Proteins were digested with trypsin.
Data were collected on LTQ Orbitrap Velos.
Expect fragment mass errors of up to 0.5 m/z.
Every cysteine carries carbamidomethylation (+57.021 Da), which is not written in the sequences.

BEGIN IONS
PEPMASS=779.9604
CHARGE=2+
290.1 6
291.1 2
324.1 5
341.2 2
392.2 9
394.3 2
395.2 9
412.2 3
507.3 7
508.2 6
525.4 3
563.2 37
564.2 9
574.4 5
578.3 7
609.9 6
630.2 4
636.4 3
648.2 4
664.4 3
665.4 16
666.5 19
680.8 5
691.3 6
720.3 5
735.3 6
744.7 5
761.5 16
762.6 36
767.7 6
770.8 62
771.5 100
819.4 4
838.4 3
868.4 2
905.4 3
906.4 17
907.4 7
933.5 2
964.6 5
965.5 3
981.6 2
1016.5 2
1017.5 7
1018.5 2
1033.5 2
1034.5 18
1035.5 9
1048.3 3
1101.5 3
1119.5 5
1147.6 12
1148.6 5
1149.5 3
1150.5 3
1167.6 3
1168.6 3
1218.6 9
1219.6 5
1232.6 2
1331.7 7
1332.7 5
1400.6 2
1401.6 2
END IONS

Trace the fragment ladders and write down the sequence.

The precursor at m/z 779.9604, charge 2+, has a neutral mass of 1557.906 Da.

Beginning at water plus a proton (19.018), read the y ions from the C-terminus:
y? 291.1: +272.1 = unidentified residues
y? 392.2: +101.1 = T
y? 578.3: +186.1 = possibly W, or A + D, or E + G, or S + V (order not shown)
y? 691.3: +113.0 = L/I
y? 819.4: +128.1 = K/Q
y? 906.4: +87.0 = S
y? 1034.5: +128.1 = K/Q
y? 1147.6: +113.1 = L/I
y? 1218.6: +71.0 = A
y? 1331.7: +113.1 = L/I
What remains between the final y ion and the whole peptide (MH+)? 227.2 = possibly A + R, or K/Q + V, or L/I + N (order not shown)

From the N-terminus, the b series, with one proton (1.007) as its origin:
b? 341.2: +340.2 = unidentified residues
b? 412.2: +71.0 = A
b? 525.4: +113.2 = L/I
b? 868.4: +343.0 = unidentified residues
b? 981.6: +113.2 = L/I
b? 1167.6: +186.0 = possibly W, or A + D, or E + G, or S + V (order not shown)
Step from the final b ion to the whole peptide (MH+ - H2O): 373.3 = unidentified residues

Partial sequence: [227.2]LAL(K/Q)S(K/Q)L[186.0]T[272.1]. Each L may be isoleucine.

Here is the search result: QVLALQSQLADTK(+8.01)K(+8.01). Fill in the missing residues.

QV accounts for the 227.2 gap (calc. 227.127).
AD accounts for the 186.0 gap (calc. 186.064).
K(+8.01)K(+8.01) accounts for the 272.1 gap (calc. 272.218).
Calculated mass 1557.906 Da; observed 1557.906 Da.

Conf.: 0.99
Fragment matches:
y2+: 291.1
b3-NH3+: 324.1
b3+: 341.2
y3+: 392.2
b4-H2O+: 394.3
b4-NH3+: 395.2
b4+: 412.2
b5+: 525.4
y10++: 574.4
y5+: 578.3
y11++: 609.9
b6-NH3+: 636.4
y12++: 666.5
y6+: 691.3
parent-H2O++: 770.8
y7+: 819.4
b8+: 868.4
y8+: 906.4
y8+ iso1: 907.4
b9+: 981.6
y9-H2O+: 1016.5
y9-NH3+: 1017.5
y9-NH3+ iso1: 1018.5
y9+: 1034.5
y10+: 1147.6
y10+ iso1: 1148.6
b11+: 1167.6
b11+ iso1: 1168.6
y11+: 1218.6
y11+ iso1: 1219.6
y12+: 1331.7
y12+ iso1: 1332.7